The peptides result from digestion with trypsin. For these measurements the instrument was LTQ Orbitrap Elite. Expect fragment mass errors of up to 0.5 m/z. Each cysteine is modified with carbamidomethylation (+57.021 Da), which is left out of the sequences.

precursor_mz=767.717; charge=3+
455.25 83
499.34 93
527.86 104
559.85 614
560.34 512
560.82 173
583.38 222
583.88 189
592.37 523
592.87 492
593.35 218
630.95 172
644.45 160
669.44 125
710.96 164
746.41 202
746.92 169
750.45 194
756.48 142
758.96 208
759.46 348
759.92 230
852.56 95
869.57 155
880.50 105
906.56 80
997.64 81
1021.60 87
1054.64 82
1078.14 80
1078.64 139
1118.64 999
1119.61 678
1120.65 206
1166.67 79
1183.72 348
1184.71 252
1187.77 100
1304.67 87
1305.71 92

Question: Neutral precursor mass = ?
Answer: Result 2300.129 Da; calc: (m/z − 1.00728) × 3.

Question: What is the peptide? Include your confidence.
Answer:
  QGRDIVSLGAGEPDFDTPDAIK (near certain, 99%)

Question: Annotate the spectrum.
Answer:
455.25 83 none
499.34 93 b10^2+
527.86 104 b11^2+
559.85 614 y10^2+
560.34 512 none
560.82 173 none
583.38 222 b12-H2O^2+
583.88 189 none
592.37 523 b12^2+
592.87 492 none
593.35 218 none
630.95 172 none
644.45 160 y6
669.44 125 b6
710.96 164 none
746.41 202 none
746.92 169 none
750.45 194 none
756.48 142 b7
758.96 208 none
759.46 348 y7
759.92 230 none
852.56 95 b8-NH3
869.57 155 b8
880.50 105 none
906.56 80 y8
997.64 81 b10
1021.60 87 y9
1054.64 82 b11
1078.14 80 b21^2+ or y21-H2O^2+
1078.64 139 none
1118.64 999 y10
1119.61 678 y10 M+1
1120.65 206 none
1166.67 79 b12-NH3
1183.72 348 b12
1184.71 252 b12 M+1
1187.77 100 none
1304.67 87 y12
1305.71 92 none

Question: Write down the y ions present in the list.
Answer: y6, y7, y8, y9, y10 and y12.

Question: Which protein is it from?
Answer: Aminotransferase (BAE27_15645, A0A1E7Z0V2), residues 30 to 51.